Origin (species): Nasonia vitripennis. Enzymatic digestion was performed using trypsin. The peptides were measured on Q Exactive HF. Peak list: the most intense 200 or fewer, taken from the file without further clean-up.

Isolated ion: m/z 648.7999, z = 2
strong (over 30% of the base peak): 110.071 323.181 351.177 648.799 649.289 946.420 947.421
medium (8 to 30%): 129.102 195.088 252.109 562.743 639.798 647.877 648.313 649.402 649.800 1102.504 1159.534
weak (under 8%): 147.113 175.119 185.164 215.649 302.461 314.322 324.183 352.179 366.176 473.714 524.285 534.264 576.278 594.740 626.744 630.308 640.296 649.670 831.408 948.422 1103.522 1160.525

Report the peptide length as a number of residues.
13 amino acid residues.

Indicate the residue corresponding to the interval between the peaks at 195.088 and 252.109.
A gap of 57.021 fits glycine (G), residue mass 57.021.

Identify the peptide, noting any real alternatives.
HGGVPSGETNGER
Assignment confidence: confident, 99%

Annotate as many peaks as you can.
946.420 is y9, 648.799 is prec++, 351.177 is b4, 110.071 is H immonium, 947.421 is y9 M+1, 323.181 is a4, 195.088 is b2, 1159.534 is y12, 252.109 is b3, 1102.504 is y11, 639.798 is prec-H2O++, 175.119 is y1, 948.422 is y9 M+2, 352.179 is b4 M+1, 473.714 is y9++, 576.278 is y5, 640.296 is prec-H2O++ M+1, 324.183 is a4 M+1

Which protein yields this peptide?
Alkylglycerone-phosphate synthase (A0A7M7LL74), residues 432 to 444 (other genes whose proteins hold it: 1).

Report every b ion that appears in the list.
b2, b3 and b4.